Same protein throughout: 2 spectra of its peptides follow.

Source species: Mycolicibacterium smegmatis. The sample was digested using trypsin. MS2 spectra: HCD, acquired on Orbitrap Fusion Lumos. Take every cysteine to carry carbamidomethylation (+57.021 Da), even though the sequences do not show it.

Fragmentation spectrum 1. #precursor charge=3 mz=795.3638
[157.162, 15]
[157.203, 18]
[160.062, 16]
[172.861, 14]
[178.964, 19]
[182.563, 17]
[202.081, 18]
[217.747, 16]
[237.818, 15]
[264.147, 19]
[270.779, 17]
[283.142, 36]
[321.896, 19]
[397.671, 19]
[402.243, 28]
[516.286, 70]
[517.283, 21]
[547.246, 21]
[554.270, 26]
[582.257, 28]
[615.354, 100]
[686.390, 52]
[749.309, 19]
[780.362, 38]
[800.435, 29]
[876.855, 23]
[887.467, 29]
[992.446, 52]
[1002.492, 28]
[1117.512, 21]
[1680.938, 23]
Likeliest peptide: YFSRPEPDTSSDDSNAVNLNR
ID confidence: 99%
Ion assignments: {"int SN": 202.081, "a2+": 283.142, "y3+": 402.243, "y4+": 516.286, "b9++": 547.246, "b4+": 554.270, "b10-NH3++": 582.257, "y5+": 615.354, "y6+": 686.390, "b13++": 749.309, "b6+": 780.362, "y7+": 800.435, "b16-NH3++": 876.855, "y8+": 887.467, "b8+": 992.446, "y9+": 1002.492, "y10+": 1117.512}

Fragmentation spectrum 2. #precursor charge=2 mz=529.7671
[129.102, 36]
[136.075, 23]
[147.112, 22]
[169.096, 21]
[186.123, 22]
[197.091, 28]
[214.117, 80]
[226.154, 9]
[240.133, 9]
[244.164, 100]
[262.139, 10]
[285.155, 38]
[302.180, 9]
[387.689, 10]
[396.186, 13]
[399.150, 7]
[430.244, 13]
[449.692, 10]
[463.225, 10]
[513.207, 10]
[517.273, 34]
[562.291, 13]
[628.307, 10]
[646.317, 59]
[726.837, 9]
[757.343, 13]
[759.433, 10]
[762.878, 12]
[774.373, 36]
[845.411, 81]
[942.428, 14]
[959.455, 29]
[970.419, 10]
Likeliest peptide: VNAQESWPK
ID confidence: 99%
Ion assignments: {"y1-H2O+": 129.102, "y1+": 147.112, "a2+": 186.123, "b2-NH3+": 197.091, "b2+": 214.117, "y2-H2O+": 226.154, "y2+": 244.164, "b3+": 285.155, "y6++": 387.689, "b4-NH3+": 396.186, "y3+": 430.244, "y4+": 517.273, "y5-H2O+": 628.307, "y5+": 646.317, "y6-NH3+": 757.343, "y6+": 774.373, "y7+": 845.411, "y8-NH3+": 942.428, "y8+": 959.455}

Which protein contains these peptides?
Chromosomal replication initiator protein DnaA (dnaA, A0R7K1).

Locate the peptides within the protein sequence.
VNAQESWPK (138-146), YFSRPEPDTSSDDSNAVNLNR (147-167).

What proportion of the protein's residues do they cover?
Residue count: 30 covered of 504 total (6%).